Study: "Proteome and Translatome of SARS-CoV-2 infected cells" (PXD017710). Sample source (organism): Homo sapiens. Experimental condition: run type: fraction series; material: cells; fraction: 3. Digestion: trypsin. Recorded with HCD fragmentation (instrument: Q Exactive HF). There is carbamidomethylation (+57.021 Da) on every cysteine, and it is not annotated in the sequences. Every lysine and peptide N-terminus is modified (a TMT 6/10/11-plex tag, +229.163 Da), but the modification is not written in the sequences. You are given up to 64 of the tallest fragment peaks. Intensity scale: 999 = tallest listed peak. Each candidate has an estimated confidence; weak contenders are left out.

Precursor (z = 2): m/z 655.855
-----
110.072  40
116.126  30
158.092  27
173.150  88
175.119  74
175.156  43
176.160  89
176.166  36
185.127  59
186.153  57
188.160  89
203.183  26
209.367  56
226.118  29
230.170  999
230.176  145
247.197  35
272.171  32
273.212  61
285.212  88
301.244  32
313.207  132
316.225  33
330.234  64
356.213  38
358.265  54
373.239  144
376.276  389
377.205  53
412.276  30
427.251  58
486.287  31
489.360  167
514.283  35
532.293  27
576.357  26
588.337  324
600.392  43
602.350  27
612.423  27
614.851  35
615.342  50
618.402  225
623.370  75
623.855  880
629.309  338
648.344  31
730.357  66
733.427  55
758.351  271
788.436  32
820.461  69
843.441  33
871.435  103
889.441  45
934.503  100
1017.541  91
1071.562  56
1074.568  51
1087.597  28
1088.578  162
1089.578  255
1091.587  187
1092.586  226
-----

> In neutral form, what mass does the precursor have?
Using (m/z − 1.00728) × 2, the mass is 1309.695 Da.

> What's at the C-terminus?
K = lysine.

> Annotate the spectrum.
230.170 is whole tag; 358.265 is y1-H2O; 376.276 is y1; 377.205 is b1; 427.251 is b2-CH4SO; 489.360 is y2; 514.283 is b3-CH4SO; 600.392 is y3-H2O; 618.402 is y3; 623.855 is precursor-CH4SO^2; 629.309 is b4-CH4SO; 733.427 is y4; 758.351 is b5-CH4SO; 820.461 is y5; 871.435 is b6-CH4SO; 934.503 is y6

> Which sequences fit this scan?
M(ox)NSDEIK
P(correct): 99%

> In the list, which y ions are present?
y1, y2, y3, y4, y5 and y6.